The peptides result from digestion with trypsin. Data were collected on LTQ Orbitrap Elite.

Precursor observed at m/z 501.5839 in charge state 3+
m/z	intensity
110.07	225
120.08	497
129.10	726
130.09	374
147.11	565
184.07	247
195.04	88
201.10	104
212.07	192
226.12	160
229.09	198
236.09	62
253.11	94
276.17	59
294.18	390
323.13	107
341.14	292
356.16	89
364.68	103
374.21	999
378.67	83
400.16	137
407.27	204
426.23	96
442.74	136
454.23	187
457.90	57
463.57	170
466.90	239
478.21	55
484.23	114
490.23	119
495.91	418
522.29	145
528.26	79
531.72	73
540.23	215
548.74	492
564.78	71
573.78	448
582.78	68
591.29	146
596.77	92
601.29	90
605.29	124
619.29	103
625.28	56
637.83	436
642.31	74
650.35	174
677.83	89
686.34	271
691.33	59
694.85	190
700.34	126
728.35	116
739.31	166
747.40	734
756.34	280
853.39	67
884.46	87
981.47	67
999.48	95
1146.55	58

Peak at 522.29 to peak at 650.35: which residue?
The gap comes to 128.06. The residue that fits is glutamine (Q), residue mass 128.06.

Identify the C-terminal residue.
Residue: lysine (K).

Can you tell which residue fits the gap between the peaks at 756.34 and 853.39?
The gap is 97.05, which matches proline (P), residue mass 97.05.

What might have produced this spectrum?
NNKFDHPQDIFK
Match confidence: firm, 99%
Other contenders: none in contention

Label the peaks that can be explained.
imm. H (110.07), imm. F (120.08), y1-H2O (129.10), y1-NH3 (130.09), y1 (147.11), b2-NH3 (212.07), int(PQ) (226.12), b2 (229.09), y2-H2O (276.17), y2 (294.18), int(PQD) (341.14), y6^2 (374.21), b6^2 (378.67), int(FDH) (400.16), y3 (407.27), y7^2 (442.74), int(PQDI) (454.23), y11^3 (463.57), int(DHPQ) (478.21), prec-NH3^3 (495.91), y4 (522.29), int(KFDH) (528.26), b9-NH3^2 (540.23), b9^2 (548.74), y9-H2O^2 (564.78), y9^2 (573.78), a5 (591.29), b10-NH3^2 (596.77), b10^2 (605.29), b5 (619.29), y10^2 (637.83), y5 (650.35), y11-NH3^2 (686.34), y11^2 (694.85), a6 (728.35), b6-NH3 (739.31), y6 (747.40), b6 (756.34), b7 (853.39), y7 (884.46), y8 (999.48), y9 (1146.55)